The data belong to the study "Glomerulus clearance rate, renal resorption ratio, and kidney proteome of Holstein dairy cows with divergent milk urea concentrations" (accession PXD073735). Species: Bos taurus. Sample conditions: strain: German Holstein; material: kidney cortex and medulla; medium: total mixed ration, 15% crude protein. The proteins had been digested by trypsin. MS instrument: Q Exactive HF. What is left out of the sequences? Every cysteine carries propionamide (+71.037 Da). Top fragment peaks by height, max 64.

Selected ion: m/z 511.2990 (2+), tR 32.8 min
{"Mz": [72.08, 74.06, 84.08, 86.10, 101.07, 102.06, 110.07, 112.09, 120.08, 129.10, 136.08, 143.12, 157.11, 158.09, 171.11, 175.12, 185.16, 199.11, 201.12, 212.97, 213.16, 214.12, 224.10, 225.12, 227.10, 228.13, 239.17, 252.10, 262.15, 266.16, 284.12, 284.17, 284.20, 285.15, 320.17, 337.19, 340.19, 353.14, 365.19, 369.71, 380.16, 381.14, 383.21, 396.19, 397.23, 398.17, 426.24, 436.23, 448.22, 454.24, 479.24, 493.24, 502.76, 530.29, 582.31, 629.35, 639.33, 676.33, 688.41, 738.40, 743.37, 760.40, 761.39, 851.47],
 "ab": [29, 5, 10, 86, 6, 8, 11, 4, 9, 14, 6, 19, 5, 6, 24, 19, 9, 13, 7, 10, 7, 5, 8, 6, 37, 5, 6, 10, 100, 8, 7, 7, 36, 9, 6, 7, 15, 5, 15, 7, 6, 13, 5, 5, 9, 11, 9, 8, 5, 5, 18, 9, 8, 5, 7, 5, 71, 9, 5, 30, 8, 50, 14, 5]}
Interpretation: GLLVGGAAAHR [99%]
Mods: none | Monoisotopic mass: 1020.5829 Da | Precursor error: +0.6 ppm | Explained intensity: 45% | Bonds covered: 7 of 10 | Protein match: Nicotinate-nucleotide pyrophosphorylase [carboxylating] (QPRT, Q3T063) | Residues: 151-161 | Protein's organism: Bos taurus | Termini: one end was not made by the enzyme
Fragment matches: 175.12: y1, 383.21: y3, 454.24: y4, 582.31: y6, 639.33: y7, 320.17: y7(2+), 738.40: y8, 369.71: y8(2+), 851.47: y9, 426.24: y9(2+), 171.11: b2, 284.20: b3, 157.11: y1-18, 158.09: y1-17, 143.12: a2, 185.16: int. LV-28, 213.16: int. LV, 214.12: int. VGG, 285.15: int. VGGA, 72.08: immonium V, 86.10: immonium L/I, 110.07: immonium H, 112.09: immonium R-17